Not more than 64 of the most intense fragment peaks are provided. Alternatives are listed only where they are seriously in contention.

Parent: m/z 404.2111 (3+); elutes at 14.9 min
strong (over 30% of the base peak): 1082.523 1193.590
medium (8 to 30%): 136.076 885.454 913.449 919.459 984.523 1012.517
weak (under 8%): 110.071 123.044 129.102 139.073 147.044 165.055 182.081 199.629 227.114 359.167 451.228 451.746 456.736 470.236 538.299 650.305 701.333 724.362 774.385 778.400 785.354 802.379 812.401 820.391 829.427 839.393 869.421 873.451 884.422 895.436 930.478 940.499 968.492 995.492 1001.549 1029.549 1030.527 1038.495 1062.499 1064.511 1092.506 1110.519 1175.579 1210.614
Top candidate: KSRDGERTVY
ID confidence: confident, 99%
Elemental formula: C50H83N17O18
Precursor mass error: +1.0 ppm
Bonds covered: 8 of 9
Stretches of unproven order: G5-E6
Explained peaks:
mz,ion
1082.523,y9+
1012.517,b9-NH3+
913.449,b8-NH3+
136.076,imm(Y)
182.081,y1+
1210.614,precursor+
1001.549,a9+
1064.511,y9-H2O+
724.362,y6+
995.492,y8+
470.236,b4-NH3+
812.401,b7-NH3+
1029.549,b9+
839.393,y7+
359.167,SRD internal
930.478,b8+
829.427,b7+
456.736,b8-H2O++
538.299,y4+

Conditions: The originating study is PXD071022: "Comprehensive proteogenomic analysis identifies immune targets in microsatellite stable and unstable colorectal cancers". The sample analysed here came from Homo sapiens. Sample details: material: primary tumor tissue (colon); clinical group: colorectal adenocarcinoma; extract: HLA class I peptides (W6/32 immunoprecipitation). Which protease was used? None; the peptides were measured undigested. Instrument | Orbitrap Ascend.